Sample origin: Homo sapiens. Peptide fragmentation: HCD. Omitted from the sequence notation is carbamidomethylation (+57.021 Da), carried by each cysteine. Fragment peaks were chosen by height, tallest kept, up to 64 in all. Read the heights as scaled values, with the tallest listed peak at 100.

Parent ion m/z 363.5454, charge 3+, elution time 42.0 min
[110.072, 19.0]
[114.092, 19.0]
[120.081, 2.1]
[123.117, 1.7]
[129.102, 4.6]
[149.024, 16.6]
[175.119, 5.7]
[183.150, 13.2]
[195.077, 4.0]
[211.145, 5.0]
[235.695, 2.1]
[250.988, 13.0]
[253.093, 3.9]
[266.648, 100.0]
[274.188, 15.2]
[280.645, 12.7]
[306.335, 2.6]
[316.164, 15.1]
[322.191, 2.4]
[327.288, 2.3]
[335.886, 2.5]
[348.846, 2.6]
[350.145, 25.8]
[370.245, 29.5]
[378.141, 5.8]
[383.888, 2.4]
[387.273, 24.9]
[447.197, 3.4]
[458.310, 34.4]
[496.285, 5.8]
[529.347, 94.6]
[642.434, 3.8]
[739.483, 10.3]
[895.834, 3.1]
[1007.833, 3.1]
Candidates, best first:
* PDHPLAALVR (prob. 0.99)
Modifications: none
Molecular formula: C49H81N15O13
Error: +0.5 ppm
Intensity explained: 64%
Bond coverage: 8 of 9
Protein's organism: Homo sapiens
Observed mass: 1087.614 Da
Order not fixed by the main ion series: D2-H3
Peak assignments: 110.072 is imm H; 175.119 is y1; 183.150 is PL-28 internal; 195.077 is b2-18; 211.145 is PL internal; 253.093 is DH internal; 274.188 is y2; 280.645 is b5(2+); 316.164 is b6(2+); 350.145 is b3; 370.245 is y7(2+); 387.273 is y3; 447.197 is b4; 458.310 is y4; 496.285 is y9(2+); 529.347 is y5; 642.434 is y6; 739.483 is y7